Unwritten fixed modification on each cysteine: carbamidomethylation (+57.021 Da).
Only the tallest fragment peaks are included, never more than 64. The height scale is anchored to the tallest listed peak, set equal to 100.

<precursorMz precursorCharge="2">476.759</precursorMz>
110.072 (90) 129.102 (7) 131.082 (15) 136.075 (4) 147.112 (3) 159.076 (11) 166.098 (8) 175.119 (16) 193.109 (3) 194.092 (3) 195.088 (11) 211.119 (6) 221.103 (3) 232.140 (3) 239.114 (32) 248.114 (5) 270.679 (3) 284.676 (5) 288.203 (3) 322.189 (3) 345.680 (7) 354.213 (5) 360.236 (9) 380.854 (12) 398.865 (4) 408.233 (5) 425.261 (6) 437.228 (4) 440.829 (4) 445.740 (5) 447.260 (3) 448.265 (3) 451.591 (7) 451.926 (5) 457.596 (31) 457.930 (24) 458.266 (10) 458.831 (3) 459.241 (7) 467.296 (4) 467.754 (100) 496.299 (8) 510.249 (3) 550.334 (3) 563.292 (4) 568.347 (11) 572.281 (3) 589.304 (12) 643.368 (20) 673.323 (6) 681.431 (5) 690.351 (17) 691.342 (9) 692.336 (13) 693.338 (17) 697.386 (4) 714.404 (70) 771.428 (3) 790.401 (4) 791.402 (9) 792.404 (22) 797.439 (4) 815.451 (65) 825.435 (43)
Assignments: 110.07 immonium H, 175.12 y1, 211.12 a2, 221.10 b2-H2O, 239.11 b2, 288.20 y2, 322.19 y5++, 408.23 y7++, 425.26 y3, 467.75 parent-H2O++, 496.30 y4, 510.25 b5-H2O, 643.37 y5, 714.40 y6, 797.44 y7-H2O, 815.45 y7
Peptide call: HTAFAHLR
Conf.: 99%
Formula: C43H65N15O10 | Theoretical neutral mass: 951.5039 Da | Explained intensity: 51% | Bond coverage: 7 of 7 | Taxon: Homo sapiens | Precursor neutral mass: 951.503 Da | Stretches of unproven order: none

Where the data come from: The origin of the sample is Homo sapiens. The proteins underwent trypsin digestion. Fragmented by HCD.